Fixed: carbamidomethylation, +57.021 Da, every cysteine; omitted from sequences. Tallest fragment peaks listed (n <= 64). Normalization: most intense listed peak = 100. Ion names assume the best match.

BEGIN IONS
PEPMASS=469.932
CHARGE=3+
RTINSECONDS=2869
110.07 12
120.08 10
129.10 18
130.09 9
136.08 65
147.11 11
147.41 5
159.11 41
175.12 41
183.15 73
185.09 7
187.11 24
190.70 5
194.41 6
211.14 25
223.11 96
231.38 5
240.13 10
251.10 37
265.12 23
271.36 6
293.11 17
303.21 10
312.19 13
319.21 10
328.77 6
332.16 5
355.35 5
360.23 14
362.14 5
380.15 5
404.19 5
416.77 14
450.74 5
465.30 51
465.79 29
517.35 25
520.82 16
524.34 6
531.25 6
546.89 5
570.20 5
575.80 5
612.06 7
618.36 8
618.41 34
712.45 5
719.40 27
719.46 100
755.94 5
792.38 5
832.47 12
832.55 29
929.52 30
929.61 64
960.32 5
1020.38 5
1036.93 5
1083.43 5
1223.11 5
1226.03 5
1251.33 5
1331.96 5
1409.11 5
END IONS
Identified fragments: y6+ = 719.46, Imm-Y = 136.08, y8++ = 465.30, y1+ = 175.12, a2+ = 159.11, y5+ = 618.41, y4+ = 517.35, b2+ = 187.11, y9-H2O++ = 520.82, y7++ = 416.77, y6++ = 360.23, int PIT = 312.19, y2+ = 303.21, int SYE = 380.15, b3-H2O+ = 332.16, int SYE-H2O = 362.14
Assignment: VSYEPITTTLKR
Probability correct: 0.70
Other contenders: VSYQ[Deamidated]PITTTLKR [0.20]

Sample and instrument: Organism: Homo sapiens. Protein cleavage by trypsin. The fragments were produced by HCD.